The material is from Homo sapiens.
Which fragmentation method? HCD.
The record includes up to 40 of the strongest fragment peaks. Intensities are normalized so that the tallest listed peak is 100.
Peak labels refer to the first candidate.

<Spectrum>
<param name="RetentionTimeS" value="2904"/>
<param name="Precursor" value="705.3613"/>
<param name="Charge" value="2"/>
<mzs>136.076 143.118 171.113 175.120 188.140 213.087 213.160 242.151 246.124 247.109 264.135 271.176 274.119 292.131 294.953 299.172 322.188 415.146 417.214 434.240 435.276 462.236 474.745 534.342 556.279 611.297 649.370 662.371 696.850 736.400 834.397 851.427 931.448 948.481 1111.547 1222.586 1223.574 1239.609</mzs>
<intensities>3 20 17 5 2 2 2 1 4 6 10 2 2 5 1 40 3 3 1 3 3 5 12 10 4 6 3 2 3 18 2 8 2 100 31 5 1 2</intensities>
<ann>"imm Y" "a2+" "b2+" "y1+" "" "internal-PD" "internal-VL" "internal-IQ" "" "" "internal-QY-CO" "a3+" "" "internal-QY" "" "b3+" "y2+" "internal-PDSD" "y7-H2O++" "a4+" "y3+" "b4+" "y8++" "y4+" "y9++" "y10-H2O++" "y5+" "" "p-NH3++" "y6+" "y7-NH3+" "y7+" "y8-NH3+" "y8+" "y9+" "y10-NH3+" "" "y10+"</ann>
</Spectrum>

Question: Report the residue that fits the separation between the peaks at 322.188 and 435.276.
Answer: The gap comes to 113.088. The residue that fits is leucine or isoleucine (L/I), residue mass 113.084.

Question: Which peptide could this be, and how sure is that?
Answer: GIQYPDSDVLFR - high, 99%